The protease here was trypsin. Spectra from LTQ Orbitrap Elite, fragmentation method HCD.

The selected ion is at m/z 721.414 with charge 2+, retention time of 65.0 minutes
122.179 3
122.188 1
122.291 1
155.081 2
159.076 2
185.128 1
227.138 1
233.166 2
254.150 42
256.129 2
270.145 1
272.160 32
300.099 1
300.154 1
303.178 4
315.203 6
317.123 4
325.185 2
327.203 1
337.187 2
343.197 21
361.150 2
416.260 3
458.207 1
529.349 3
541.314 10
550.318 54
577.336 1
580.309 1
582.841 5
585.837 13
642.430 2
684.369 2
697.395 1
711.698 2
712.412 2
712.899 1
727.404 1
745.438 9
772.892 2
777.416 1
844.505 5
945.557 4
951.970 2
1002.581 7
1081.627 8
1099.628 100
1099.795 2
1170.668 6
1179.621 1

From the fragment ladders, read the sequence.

The precursor at m/z 721.414 with charge 2+ has a neutral mass of 1440.813 Da.

Reading the y ions from the C-terminus, with water plus a proton (19.018) as the start:
y? 303.178: +284.160 = a gap that could be Q + R
y? 416.260: +113.082 = L/I
y? 529.349: +113.089 = L/I
y? 642.430: +113.081 = L/I
y? 745.438: +103.008 = C
y? 844.505: +99.067 = V
y? 945.557: +101.052 = T
y? 1002.581: +57.024 = G
y? 1099.628: +97.047 = P
y? 1170.668: +71.040 = A
Spacing between the final y ion and MH+: 271.15 = residues left unassigned

b ladder as read from the N-terminus, with a proton (1.007) as the base:
b2 159.076: +158.069 = a gap that could be A + S, or G + T
b3 272.160: +113.084 = L/I
b4 343.197: +71.037 = A
b? 697.395: +354.198 = residues left unassigned

Reading, N- to C-terminus: (158.069 Da)LAPGTVCLLL(284.160 Da) (unresolved stretches are given as masses). I and L are not distinguished.

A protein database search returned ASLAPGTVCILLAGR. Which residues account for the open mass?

Gap 158.069 -> AS (158.069)
Gap 284.160 -> AGR (284.160)
Whole peptide: calculated 1440.812 Da, measured 1440.813.

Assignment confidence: high
Explained peaks: 155.08 = PG internal, 159.08 = b2, 185.13 = LA internal, 254.15 = b3-H2O, 256.13 = PGT internal, 272.16 = b3, 303.18 = y3, 315.20 = a4, 325.19 = b4-H2O, 343.20 = b4, 416.26 = y4, 458.21 = PGTVC internal, 529.35 = y5, 541.31 = y11-H2O^2, 550.32 = y11^2, 580.31 = b7-H2O, 585.84 = y12^2, 642.43 = y6, 697.40 = b8, 712.41 = prec-H2O^2, 712.90 = prec-NH3^2, 745.44 = y7, 844.51 = y8, 945.56 = y9, 1002.58 = y10, 1081.63 = y11-H2O, 1099.63 = y11, 1170.67 = y12